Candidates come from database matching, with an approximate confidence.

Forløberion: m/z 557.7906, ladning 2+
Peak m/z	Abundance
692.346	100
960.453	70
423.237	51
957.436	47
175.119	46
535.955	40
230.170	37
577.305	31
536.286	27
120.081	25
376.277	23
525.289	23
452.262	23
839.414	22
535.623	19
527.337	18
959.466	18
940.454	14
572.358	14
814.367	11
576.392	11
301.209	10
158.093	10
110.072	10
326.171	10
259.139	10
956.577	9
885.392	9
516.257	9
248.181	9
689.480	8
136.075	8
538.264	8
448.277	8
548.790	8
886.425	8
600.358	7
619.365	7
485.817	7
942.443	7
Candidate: [TMT6plex]-AFEDFTR, 99%
Chemical formula: C48[13C]4H76N11[15N]O15 | Calculated monoisotopic mass: 1113.5658 Da | Mass error: +0.8 ppm | Matched intensity: 43% | Bond coverage: 6 of 6 | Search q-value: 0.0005 | Protein match: microtubule-severing ATPase (CHLRE_16g650151v5, A0A2K3CST1) | Location: 513-519 | Protein's organism: Chlamydomonas reinhardtii
Assignments: b4 = 692.346, y3 = 423.237, y1 = 175.119, intact tag = 230.170, immonium F = 120.081, b5 = 839.414, b6 = 940.454, y6 = 814.367, b1 = 301.209, y1-NH3 = 158.093, y2-NH3 = 259.139, y4 = 538.264, b2 = 448.277, prec-H2O 2+ = 548.790

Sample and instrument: The sample material stems from Chlamydomonas reinhardtii. The sample: material: extracellular vesicles from culture medium. The protease used was trypsin. Tandem mass spectra were obtained on Orbitrap Fusion by means of HCD fragmentation.